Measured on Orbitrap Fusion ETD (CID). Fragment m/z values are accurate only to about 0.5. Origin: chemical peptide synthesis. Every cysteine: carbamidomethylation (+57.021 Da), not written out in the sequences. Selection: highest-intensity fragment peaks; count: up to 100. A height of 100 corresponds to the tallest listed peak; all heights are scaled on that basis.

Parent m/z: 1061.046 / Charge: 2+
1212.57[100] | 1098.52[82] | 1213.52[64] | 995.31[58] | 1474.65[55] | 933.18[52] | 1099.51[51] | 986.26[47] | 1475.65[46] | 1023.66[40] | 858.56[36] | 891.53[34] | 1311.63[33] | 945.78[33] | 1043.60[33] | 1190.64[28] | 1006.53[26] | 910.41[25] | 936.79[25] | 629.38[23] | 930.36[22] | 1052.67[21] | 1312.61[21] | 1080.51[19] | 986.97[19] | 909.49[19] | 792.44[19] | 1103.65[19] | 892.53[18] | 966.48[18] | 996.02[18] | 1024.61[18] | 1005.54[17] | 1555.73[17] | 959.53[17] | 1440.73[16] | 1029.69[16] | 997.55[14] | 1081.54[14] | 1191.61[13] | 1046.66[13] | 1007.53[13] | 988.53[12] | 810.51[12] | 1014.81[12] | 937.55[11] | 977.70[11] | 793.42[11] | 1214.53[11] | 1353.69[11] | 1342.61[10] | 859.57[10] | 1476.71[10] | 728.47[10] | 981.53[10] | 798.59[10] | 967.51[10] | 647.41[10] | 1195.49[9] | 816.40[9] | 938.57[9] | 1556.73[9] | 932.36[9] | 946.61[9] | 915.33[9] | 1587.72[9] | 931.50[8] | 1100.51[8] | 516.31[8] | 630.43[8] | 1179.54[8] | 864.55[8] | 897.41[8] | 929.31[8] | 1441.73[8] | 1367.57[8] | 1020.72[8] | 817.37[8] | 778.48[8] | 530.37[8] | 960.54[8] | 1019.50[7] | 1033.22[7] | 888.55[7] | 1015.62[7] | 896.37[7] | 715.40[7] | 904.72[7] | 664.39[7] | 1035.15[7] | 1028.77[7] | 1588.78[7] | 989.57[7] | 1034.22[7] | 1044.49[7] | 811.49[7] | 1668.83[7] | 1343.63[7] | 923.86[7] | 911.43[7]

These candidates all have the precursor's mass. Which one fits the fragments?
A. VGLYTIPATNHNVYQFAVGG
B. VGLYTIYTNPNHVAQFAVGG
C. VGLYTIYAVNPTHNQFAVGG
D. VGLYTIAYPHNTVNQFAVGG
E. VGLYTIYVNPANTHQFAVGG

It's E: VGLYTIYVNPANTHQFAVGG.

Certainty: 99%
Annotation: 715.40 -> y7; 816.40 -> y8; 930.36 -> y9; 1098.52 -> y11; 1212.57 -> y12; 1311.63 -> y13; 1474.65 -> y14; 1587.72 -> y15; 647.41 -> b6; 810.51 -> b7; 909.49 -> b8; 1080.51 -> y11-H2O; 516.31 -> b5-H2O; 629.38 -> b6-H2O; 792.44 -> b7-H2O; 891.53 -> b8-H2O; 1005.54 -> b9-H2O; 1006.53 -> b9-NH3; 1103.65 -> b10-NH3; 1023.66 -> b9 or b19^2; 630.43 -> b6-H2O iso1; 793.42 -> b7-H2O iso1; 811.49 -> b7 iso1; 892.53 -> b8-H2O iso1; 931.50 -> y9 iso1; 1007.53 -> b9-NH3 iso1; 1099.51 -> y11 iso1; 1213.52 -> y12 iso1; 1312.61 -> y13 iso1; 1475.65 -> y14 iso1; 1588.78 -> y15 iso1